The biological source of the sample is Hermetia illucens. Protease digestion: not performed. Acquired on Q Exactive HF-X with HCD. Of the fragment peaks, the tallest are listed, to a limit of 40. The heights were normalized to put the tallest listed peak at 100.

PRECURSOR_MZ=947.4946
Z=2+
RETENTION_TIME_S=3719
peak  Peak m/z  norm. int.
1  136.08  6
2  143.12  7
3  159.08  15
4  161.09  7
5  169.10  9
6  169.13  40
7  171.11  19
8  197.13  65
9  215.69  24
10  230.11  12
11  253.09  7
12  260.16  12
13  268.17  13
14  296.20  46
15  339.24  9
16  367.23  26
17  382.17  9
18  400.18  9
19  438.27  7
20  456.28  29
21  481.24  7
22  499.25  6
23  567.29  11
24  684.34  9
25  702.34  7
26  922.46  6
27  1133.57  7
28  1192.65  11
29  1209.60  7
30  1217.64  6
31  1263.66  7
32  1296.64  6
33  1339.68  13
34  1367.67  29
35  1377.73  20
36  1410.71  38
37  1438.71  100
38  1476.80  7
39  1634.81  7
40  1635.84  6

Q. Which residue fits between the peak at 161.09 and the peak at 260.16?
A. Spacing 99.07 -> valine (V), residue mass 99.07.

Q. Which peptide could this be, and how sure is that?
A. {"SAASTVNAFQRYAAPVVAA": 0.99}

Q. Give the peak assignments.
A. b14+ = 1438.71, internal-PV = 197.13, internal-PVV = 296.20, internal-PV-CO = 169.13, a14+ = 1410.71, y5+ = 456.28, b13+ = 1367.67, internal-APVV = 367.23, y13+ = 1377.73, internal-VA = 171.11, b2+ = 159.08, a13+ = 1339.68, internal-APV = 268.17, y3+ = 260.16, b3+ = 230.11, y11+ = 1192.65, b11++ = 567.29, internal-AP = 169.10, b5-H2O+ = 400.18, b13++ = 684.34, b8+ = 702.34, y2+ = 161.09, y14+ = 1476.80, b16+ = 1634.81, internal-VA-CO = 143.12, b11+ = 1133.57, b6-H2O+ = 499.25, b12+ = 1296.64, imm Y = 136.08

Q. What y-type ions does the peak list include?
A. y2, y3, y5, y11, y13 and y14.